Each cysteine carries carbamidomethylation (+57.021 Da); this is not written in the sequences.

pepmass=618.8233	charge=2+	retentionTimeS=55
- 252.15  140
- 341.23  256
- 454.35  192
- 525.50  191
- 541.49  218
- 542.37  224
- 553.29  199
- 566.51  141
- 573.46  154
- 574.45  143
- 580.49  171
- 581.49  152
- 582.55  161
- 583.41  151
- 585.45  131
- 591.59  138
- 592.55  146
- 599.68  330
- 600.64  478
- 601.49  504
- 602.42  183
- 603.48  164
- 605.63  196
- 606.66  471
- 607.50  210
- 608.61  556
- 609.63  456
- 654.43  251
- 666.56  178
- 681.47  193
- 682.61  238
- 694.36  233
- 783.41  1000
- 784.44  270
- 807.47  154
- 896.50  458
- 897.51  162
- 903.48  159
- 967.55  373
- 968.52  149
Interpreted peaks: 553.29 [y5], 654.43 [y6 +T], 783.41 [y7 +E], 896.50 [y8 +I], 967.55 [y9 +A], 541.49 [y10^2 +N], 341.23 [b3 +[+42.0106]-LNA], 454.35 [b4 +I], 252.15 [b2-H2O], 784.44 [y7 iso1], 897.51 [y8 iso1], 968.52 [y9 iso1]
Plausible peptides:
1) [+42.0106]-LNAIETSYVGK (75%)
2) another sequence or form (25%)

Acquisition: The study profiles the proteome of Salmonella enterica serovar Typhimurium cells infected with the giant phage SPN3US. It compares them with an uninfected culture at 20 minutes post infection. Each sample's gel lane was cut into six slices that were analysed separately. Proteolytic enzyme: trypsin. The mass spectrometer used for acquisition was LTQ Orbitrap Velos. Fragment m/z values are accurate only to about 0.5.